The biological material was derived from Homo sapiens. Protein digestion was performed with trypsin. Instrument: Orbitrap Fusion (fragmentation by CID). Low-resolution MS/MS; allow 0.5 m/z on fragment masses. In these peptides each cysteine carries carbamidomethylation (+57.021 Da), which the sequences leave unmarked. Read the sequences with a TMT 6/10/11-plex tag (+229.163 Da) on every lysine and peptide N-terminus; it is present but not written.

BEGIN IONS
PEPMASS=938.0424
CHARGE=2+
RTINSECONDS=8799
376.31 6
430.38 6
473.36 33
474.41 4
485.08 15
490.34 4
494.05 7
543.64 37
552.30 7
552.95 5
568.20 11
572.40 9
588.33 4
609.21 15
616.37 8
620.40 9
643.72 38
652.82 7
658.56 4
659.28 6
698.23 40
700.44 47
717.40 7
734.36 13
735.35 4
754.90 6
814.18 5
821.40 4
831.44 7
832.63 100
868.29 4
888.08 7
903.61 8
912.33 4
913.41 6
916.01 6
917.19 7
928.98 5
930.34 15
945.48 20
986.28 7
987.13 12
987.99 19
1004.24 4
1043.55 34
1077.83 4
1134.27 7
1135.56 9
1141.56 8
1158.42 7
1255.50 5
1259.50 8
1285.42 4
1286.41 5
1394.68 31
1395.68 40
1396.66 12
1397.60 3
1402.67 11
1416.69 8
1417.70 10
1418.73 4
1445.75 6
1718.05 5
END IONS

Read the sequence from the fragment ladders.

Taking the precursor at m/z 938.0424 with its charge of 2+, we get a neutral mass of 1874.070 Da.

We read the y series from the C-terminus, starting from water plus a proton (19.018):
y1 376.31: +357.29 = K(+229.16)
y2 473.36: +97.05 = P
y3 620.40: +147.04 = F
y4 734.36: +113.96 = N
y6 930.34: +195.98 = a gap, perhaps P + V
y7 1043.55: +113.21 = L/I
y8 1158.42: +114.87 = D
y9 1259.50: +101.08 = T
y10 1445.75: +186.25 = W
MH+ exceeds the last y ion by 429.33, corresponding to a gap, perhaps A + E, or L/I + S, or T + V, after taking off the terminal +229.16

b ladder from the N-terminus, baseline proton = 1.007:
b2 430.38: +429.37 = a gap, perhaps A + E, or L/I + S, or T + V, after taking off the terminal +229.16
b3 616.37: +185.99 = W
b5 832.63: +216.26 = a gap, perhaps D + T, or E + S
b6 945.48: +112.85 = L/I
b? 1255.50: +310.02 = a gap, perhaps F + Y, or M(+15.99) + Y
b? 1402.67: +147.17 = F
Subtract the last b ion from the whole peptide (MH+, less water): 454.40 = a gap, perhaps K(+229.16) + P

Together the steps give {429.37}WTDL{195.98}NFPK, with each open stretch written as its mass. Any L could be I.

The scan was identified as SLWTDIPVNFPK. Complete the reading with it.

The gap of 429.37 is [+229.1629]-SL, calculated 429.279.
The gap of 195.98 is PV, calculated 196.121.
Peptide mass: 1874.071 Da (calculated).

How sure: 99%
Marked peaks: 376.31 = y1, 473.36 = y2, 620.40 = y3, 734.36 = y4, 930.34 = y6, 1043.55 = y7, 1158.42 = y8, 1259.50 = y9, 1445.75 = y10, 430.38 = b2, 616.37 = b3, 832.63 = b5, 945.48 = b6, 1255.50 = b9, 1402.67 = b10, 913.41 = y6-NH3, 814.18 = b5-H2O, 588.33 = a3, 928.98 = precursor-H2O²⁺, 474.41 = y2 iso1, 735.35 = y4 iso1